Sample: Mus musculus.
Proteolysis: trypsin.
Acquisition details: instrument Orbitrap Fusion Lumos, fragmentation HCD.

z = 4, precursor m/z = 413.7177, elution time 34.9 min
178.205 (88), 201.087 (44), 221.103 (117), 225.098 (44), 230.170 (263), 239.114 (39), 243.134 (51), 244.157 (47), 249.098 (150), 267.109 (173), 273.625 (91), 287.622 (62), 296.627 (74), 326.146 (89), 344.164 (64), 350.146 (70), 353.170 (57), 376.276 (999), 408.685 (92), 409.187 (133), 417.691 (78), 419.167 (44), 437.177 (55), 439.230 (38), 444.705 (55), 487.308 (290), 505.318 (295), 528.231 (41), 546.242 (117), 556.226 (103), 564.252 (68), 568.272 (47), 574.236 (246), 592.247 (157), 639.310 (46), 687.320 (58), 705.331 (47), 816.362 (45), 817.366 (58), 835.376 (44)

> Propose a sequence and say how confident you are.
#1 EHTSHLEAELEK(tmt) (prob. 0.99)

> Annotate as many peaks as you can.
201.087 = int. EA; 225.098 = int. SH; 230.170 = cleaved tag; 239.114 = a2; 243.134 = int. LE; 244.157 = y2-H2O++; 249.098 = b2-H2O; 267.109 = b2; 287.622 = b5-H2O++; 296.627 = b5++; 326.146 = int. HTS; 344.164 = b6-H2O++; 350.146 = b3-H2O; 353.170 = b6++; 376.276 = y1; 408.685 = b7-H2O++; 417.691 = b7++; 437.177 = b4-H2O; 439.230 = int. TSHL; 487.308 = y2-H2O; 505.318 = y2; 564.252 = a5; 574.236 = b5-H2O; 592.247 = b5; 687.320 = b6-H2O; 705.331 = b6; 816.362 = b7-H2O

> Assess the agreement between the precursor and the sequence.
+0.1 ppm, based on a calculated m/z of 413.7177.

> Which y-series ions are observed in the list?
y1 and y2.

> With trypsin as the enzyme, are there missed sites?
No, none.

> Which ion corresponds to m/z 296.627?
m/z 296.627 is labelled b5++, which refers to the first 5 residues (EHTSH), charge 2+.